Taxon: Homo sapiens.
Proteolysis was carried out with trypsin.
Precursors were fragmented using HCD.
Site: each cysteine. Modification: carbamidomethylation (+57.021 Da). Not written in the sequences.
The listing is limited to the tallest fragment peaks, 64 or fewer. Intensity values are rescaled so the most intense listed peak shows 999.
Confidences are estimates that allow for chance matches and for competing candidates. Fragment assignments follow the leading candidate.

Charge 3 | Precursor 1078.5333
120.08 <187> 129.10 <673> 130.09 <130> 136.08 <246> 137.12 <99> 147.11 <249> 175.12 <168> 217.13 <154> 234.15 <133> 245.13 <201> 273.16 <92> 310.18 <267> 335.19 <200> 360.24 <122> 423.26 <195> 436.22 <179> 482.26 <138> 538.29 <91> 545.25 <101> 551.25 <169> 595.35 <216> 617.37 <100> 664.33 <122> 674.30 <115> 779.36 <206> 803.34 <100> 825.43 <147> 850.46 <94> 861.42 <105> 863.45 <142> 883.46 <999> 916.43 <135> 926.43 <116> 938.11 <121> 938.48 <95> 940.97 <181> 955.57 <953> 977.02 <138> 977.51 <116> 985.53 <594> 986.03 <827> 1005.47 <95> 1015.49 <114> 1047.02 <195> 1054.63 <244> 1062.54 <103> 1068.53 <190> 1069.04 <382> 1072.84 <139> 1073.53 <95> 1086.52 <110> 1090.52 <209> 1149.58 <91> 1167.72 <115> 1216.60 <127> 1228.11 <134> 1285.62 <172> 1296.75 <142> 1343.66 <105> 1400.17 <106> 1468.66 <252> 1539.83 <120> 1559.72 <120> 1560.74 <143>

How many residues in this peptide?
28 residues.

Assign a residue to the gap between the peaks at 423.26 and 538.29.
The peaks are 115.03 apart, matching aspartate (D) with residue mass 115.03.

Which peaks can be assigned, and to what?
147.11 y1+; 310.18 y2+; 423.26 y3+; 538.29 y4+; 850.46 y7+; 1062.54 y9+; 1149.58 y10+; 883.46 y15++; 940.97 y16++; 1047.02 y18++; 1090.52 y19++; 1228.11 y21++; 1285.62 y22++; 273.16 b3+; 436.22 b4+; 551.25 b5+; 664.33 b6+; 779.36 b7+; 926.43 b8+; 1468.66 b13+; 1086.52 b19++; 129.10 y1-H2O+; 130.09 y1-NH3+; 1072.84 p-NH3+++; 120.08 imm F; 136.08 imm Y

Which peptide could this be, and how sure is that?
SGKYDLDFKSPDDPSRYISPDQLADLYK
Assignment confidence: 99%

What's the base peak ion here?
m/z 883.46 represents y15++, namely the last 15 residues (PSRYISPDQLADLYK), charge 2+.